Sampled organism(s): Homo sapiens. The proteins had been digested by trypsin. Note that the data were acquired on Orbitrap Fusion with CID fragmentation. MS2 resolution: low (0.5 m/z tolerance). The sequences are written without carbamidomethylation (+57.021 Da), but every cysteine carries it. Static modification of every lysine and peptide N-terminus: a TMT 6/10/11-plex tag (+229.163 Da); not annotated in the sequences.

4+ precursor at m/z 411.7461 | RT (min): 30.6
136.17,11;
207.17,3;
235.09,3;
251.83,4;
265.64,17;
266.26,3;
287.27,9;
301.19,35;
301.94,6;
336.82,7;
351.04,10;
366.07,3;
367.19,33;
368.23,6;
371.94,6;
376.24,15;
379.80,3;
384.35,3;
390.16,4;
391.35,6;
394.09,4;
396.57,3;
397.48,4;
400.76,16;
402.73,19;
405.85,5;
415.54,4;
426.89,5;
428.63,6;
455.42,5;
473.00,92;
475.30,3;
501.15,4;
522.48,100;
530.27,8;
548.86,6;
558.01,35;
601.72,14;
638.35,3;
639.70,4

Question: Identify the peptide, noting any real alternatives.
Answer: HYAVDSIRPK
Assignment confidence: confident
Other contenders: none

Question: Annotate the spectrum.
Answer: 136.17: imm Y | 265.64: b2++ | 301.19: b3++ | 351.04: b4++ | 367.19: b1 | 368.23: b1 M+1 | 376.24: y1 | 473.00: y6++ | 522.48: y7++ | 530.27: b2 | 558.01: y8++

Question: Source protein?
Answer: Guanine nucleotide exchange factor DBS (MCF2L, O15068), residues 423 to 432.

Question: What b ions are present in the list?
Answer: b1, b2, b3 and b4.

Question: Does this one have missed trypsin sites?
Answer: None.

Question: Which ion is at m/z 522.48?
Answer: At m/z 522.48 the ion is y7++, which denotes the last 7 residues (VDSIRPK), charge 2+.